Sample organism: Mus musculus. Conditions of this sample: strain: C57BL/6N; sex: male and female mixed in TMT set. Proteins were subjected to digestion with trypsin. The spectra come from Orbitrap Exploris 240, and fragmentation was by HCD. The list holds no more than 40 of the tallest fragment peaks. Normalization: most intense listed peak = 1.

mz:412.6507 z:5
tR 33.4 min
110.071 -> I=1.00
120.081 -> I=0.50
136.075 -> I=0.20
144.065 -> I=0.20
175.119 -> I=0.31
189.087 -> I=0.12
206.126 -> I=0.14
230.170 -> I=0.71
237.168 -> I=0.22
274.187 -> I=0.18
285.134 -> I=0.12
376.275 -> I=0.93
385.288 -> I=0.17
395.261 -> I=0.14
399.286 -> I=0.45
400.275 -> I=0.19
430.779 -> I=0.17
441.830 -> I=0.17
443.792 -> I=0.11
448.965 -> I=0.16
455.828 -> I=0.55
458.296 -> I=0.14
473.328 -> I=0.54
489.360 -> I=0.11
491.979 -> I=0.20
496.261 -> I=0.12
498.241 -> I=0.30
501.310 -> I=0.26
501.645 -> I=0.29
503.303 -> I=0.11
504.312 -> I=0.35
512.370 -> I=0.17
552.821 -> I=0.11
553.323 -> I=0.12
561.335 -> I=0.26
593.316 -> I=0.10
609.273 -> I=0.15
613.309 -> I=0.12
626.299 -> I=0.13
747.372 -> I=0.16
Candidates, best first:
#1 [+229.1629]-IK[+229.1629]EGEK[+229.1629]EFHVR, 99%
Modifications: a TMT 6/10/11-plex tag on the N-terminus, a TMT 6/10/11-plex tag on K2 and a TMT 6/10/11-plex tag on K6; Chemical formula: C85[13C]12H158N21[15N]3O24; Monoisotopic mass: 2058.2194 Da; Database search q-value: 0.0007; Species: Mus musculus; Precursor neutral mass: 2058.217 Da; Residues the ladder does not order: I1-G4, E5-K6
Annotation: {"y(1)": 175.12, "y(2)": 274.19, "y(3)++": 206.13, "b(4)++": 443.79, "b(6)+++": 458.30, "b(7)+++": 501.31, "imm H": 110.07, "imm F": 120.08, "tag ion": 230.17, "b(7)+++ 13C": 501.65}